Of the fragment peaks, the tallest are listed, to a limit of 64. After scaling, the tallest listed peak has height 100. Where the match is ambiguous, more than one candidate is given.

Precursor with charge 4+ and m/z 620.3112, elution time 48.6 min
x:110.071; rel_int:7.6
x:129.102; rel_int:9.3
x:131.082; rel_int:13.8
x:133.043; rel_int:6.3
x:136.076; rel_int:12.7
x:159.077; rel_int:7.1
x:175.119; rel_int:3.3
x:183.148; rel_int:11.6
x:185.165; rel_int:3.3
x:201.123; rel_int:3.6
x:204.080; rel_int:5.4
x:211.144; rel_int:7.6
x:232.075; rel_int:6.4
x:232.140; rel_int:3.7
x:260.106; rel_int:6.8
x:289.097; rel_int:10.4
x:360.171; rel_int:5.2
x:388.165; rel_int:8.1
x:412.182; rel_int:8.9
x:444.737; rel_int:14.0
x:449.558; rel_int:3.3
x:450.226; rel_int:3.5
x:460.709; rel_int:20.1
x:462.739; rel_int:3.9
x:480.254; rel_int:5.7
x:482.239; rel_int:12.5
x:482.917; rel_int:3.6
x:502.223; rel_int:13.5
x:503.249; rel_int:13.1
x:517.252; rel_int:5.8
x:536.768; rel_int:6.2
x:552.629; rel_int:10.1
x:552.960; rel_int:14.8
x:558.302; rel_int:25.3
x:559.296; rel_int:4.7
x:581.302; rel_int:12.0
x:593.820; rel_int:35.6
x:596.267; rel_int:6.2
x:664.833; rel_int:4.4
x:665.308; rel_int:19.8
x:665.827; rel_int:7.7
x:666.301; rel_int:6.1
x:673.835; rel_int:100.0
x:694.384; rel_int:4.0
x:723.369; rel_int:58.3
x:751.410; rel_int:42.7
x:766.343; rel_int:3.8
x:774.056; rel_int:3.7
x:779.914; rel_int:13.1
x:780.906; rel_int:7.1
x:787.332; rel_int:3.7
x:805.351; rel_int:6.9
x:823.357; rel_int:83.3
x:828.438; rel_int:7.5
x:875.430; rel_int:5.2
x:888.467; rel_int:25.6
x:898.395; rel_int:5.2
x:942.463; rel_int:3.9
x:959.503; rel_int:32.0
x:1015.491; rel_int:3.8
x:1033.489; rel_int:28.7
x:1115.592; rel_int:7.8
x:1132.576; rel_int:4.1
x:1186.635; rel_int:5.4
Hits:
1. SAYKGDSGGPLVC(cam)AGVAHGIVSYGR (confidence 0.99)
Modified residues: carbamidomethylation on C13
Calculated monoisotopic mass: 2477.2121 Da
Error: +1.4 ppm
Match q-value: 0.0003
Residues the ladder does not order: S1-A2, Y3-G8, G15-V16, S22-Y23
Marked peaks: H immonium (110.071) | a2 (131.082) | C(cam) immonium (133.043) | Y immonium (136.076) | b2 (159.077) | y1 (175.119) | internal-PL-CO (183.148) | internal-C(cam)A-CO (204.080) | internal-PL (211.144) | internal-C(cam)A (232.075) | y2 (232.140) | internal-VC(cam) (260.106) | internal-C(cam)AG (289.097) | internal-VC(cam)AG (388.165) | b9^2 (412.182) | y8^2 (444.737) | y13^3 (449.558) | b10^2 (460.709) | y9^2 (480.254) | y4 (482.239) | b11^2 (517.252) | y16^3 (552.629) | y16^3 13C (552.960) | y11^2 (558.302) | y5 (581.302) | y12^2 (593.820) | y13-H2O^2 (664.833) | y13^2 (673.835) | y6 (694.384) | y14^2 (723.369) | y7 (751.410) | b8 (766.343) | y23^3 (774.056) | y15^2 (779.914) | b9-H2O (805.351) | b9 (823.357) | y16^2 (828.438) | y8 (888.467) | y9 (959.503) | b11-H2O (1015.491) | b11 (1033.489) | y11 (1115.592) | b12 (1132.576) | y12 (1186.635)

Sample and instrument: In terms of species, the sample is from Rattus norvegicus. Experimental condition: material: decellularized polycaprolactone fiber reinforced biotube. The protease here was trypsin. Fragment spectra were generated by HCD and measured on Orbitrap Fusion.